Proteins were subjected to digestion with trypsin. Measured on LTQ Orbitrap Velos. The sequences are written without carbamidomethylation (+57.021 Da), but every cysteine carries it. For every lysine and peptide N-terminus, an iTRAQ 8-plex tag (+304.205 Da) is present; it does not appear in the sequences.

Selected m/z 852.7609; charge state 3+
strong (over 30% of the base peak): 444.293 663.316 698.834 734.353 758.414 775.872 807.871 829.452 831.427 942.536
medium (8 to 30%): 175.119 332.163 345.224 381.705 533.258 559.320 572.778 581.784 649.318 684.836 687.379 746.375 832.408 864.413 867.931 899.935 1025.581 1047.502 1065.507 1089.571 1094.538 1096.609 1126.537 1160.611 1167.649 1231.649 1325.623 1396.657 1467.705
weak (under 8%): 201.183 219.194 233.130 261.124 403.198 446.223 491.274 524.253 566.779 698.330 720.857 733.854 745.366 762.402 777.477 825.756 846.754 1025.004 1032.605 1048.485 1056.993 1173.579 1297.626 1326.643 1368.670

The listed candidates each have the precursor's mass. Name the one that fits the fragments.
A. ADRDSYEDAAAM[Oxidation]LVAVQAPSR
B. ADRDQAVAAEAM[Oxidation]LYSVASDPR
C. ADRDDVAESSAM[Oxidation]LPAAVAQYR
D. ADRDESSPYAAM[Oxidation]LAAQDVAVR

It is D, ADRDESSPYAAM[Oxidation]LAAQDVAVR. Matched b and y fragment ions: 4 for A, 4 for B, 4 for C and 29 for D.

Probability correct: 99%
What each peak is: 175.119 (y1+); 233.130 (int(PY-CO)); 261.124 (int(PY)); 332.163 (int(AM[Oxidation]L)); 345.224 (y3+); 381.705 (b4++); 403.198 (int(PYAA)); 444.293 (y4+); 446.223 (b5++); 491.274 (b2+); 524.253 (b7-H2O++); 533.258 (b7++); 559.320 (y5+); 572.778 (b8-H2O++); 581.784 (b8++); 663.316 (b9++); 687.379 (y6+); 698.834 (b10++); 734.353 (b11++); 746.375 (y14++); 758.414 (y7+); 762.402 (b4+); 807.871 (b12++); 829.452 (y8+); 831.427 (precursor-CH4SO+++); 846.754 (precursor-H2O+++); 864.413 (b13++); 899.935 (b14++); 942.536 (y9+); 1047.502 (b7-H2O+); 1048.485 (b7-NH3+); 1056.993 (b17++); 1065.507 (b7+); 1089.571 (y10+); 1096.609 (y11-CH4SO+); 1160.611 (y11+); 1167.649 (y12-CH4SO+); 1231.649 (y12+); 1297.626 (a9+); 1325.623 (b9+); 1368.670 (a10+); 1396.657 (b10+); 1467.705 (b11+)